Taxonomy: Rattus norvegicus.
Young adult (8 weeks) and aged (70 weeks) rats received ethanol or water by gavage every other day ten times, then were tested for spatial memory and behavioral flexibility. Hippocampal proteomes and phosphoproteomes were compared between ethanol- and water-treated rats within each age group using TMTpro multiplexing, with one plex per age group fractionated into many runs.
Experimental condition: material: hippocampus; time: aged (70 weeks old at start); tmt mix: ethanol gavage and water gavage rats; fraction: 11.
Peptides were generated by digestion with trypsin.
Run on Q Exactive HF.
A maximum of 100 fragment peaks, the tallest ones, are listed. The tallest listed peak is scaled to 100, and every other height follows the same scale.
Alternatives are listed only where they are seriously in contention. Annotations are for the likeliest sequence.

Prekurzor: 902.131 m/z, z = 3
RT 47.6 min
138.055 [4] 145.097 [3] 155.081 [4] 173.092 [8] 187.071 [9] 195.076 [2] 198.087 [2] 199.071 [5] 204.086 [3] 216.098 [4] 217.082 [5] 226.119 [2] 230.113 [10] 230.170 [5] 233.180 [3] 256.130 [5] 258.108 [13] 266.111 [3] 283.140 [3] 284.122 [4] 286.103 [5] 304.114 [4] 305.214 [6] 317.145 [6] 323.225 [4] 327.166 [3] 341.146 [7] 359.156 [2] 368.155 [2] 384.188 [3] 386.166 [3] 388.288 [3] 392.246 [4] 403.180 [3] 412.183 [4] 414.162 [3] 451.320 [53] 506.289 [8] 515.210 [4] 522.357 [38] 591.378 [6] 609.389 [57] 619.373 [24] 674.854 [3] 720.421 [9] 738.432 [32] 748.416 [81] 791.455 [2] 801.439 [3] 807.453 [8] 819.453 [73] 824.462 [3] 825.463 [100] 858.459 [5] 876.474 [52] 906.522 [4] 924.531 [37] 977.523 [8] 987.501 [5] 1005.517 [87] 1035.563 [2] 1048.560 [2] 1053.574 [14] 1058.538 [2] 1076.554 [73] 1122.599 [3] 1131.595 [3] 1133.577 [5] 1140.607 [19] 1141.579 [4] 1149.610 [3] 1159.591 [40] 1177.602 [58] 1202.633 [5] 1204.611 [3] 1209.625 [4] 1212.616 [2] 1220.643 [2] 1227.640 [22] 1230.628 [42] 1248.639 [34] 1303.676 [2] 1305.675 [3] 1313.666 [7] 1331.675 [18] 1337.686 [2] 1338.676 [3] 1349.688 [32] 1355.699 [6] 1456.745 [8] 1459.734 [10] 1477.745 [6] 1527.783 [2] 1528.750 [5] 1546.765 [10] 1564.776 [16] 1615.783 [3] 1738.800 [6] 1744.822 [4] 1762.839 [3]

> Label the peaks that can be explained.
451.320 = y(1) +K(tmtpro), 522.357 = y(2) +A, 609.389 = y(3) +S, 738.432 = y(4) +E, 825.463 = y(5) +S, 924.531 = y(6) +V, 1053.574 = y(7) +E, 1140.607 = y(8) +S, 1227.640 = y(9) +S, 1355.699 = y(10) +Q, 1456.745 = y(11) +T, 1527.783 = y(12) +A, 392.246 = b(1) +(tmtpro)-S, 506.289 = b(2) +N, 619.373 = b(3) +L, 748.416 = b(4) +E, 819.453 = b(5) +A, 876.474 = b(6) +G, 1005.517 = b(7) +E, 1076.554 = b(8) +A, 1177.602 = b(9) +T, 1248.639 = b(10) +A, 1349.688 = b(11) +T, 1477.745 = b(12) +Q, 1564.776 = b(13) +S, 720.421 = y(4)-H2O, 807.453 = y(5)-H2O, 906.522 = y(6)-H2O, 1035.563 = y(7)-H2O, 1122.599 = y(8)-H2O, 1209.625 = y(9)-H2O, 1337.686 = y(10)-H2O, 1338.676 = y(10)-NH3, 801.439 = b(5)-H2O, 858.459 = b(6)-H2O, 987.501 = b(7)-H2O, 1058.538 = b(8)-H2O, 1159.591 = b(9)-H2O, 1230.628 = b(10)-H2O, 1331.675 = b(11)-H2O, 1459.734 = b(12)-H2O, 1546.765 = b(13)-H2O, 1762.839 = b(15)-H2O, 591.378 = a(3), 791.455 = a(5), 977.523 = a(7), 1048.560 = a(8), 1149.610 = a(9), 1220.643 = a(10), 145.097 = AT-CO internal, 155.081 = AT-H2O internal, 173.092 = AT internal, 187.071 = GE internal, 198.087 = QS-H2O internal, 199.071 = SE-H2O internal, 216.098 = QS internal, 217.082 = SE internal, 230.113 = TQ internal, 258.108 = EAG internal, 286.103 = SSE-H2O internal, 304.114 = SSE internal, 317.145 = TQS internal, 359.156 = GEAT internal, 403.180 = SSEV internal, 305.214 = cleaved tag

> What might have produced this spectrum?
(tmtpro)-SNLEAGEATATQSSEVSESAK(tmtpro) (99%)

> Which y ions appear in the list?
y1, y2, y3, y4, y5, y6, y7, y8, y9, y10, y11 and y12.

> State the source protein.
PNMA family member 8A (Pnma8a, A0ABK0LV36), residues 269 to 289.

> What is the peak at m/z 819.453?
The annotation at m/z 819.453 is b(5), which stands for the first 5 residues (SNLEA), charge 1+.